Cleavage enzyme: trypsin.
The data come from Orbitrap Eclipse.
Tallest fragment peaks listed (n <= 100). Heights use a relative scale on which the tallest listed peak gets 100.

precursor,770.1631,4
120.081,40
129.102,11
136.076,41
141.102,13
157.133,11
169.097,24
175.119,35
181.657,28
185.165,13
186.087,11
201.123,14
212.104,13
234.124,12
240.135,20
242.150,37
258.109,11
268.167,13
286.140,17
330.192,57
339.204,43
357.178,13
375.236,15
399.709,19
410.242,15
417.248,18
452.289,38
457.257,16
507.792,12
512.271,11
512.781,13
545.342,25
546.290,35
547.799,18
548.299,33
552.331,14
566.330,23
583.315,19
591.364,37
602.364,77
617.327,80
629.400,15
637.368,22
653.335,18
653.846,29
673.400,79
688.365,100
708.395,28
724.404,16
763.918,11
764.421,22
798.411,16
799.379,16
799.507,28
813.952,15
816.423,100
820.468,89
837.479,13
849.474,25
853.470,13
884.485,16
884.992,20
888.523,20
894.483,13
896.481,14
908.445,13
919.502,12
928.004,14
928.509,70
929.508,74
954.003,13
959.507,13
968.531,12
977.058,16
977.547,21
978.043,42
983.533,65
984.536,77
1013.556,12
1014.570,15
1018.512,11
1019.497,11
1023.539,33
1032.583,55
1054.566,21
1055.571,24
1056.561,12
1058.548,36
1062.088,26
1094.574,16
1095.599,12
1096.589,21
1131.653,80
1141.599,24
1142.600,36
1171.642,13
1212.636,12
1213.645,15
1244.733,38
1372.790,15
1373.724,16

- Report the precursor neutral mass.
  The calculation (m/z − 1.00728) × 4 returns 3076.623 Da.

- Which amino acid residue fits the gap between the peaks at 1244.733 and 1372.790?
  The gap comes to 128.057. The residue that fits is glutamine (Q), residue mass 128.059.

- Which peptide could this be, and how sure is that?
  VLIHQPSLSGVIQGQFSDLEIQAAEIER
Match confidence: almost certain
Lower-ranked matches: n/a

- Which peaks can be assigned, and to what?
  120.081 Imm-F | 175.119 y1 | 185.165 a2 | 399.709 y7-H2O^2+ | 417.248 y3 | 507.792 b10-H2O^2+ | 546.290 y4 | 566.330 b11^2+ | 591.364 b5 | 617.327 y5 | 688.365 y6 | 798.411 y7-H2O | 816.423 y7 | 888.523 b8 | 896.481 b17^2+ | 908.445 y16-H2O^2+ | 929.508 y8 | 954.003 b18^2+ | 1014.570 b10-H2O | 1023.539 y18^2+ | 1032.583 b10 | 1058.548 y9 | 1131.653 b11 | 1171.642 y10 | 1244.733 b12 | 1372.790 b13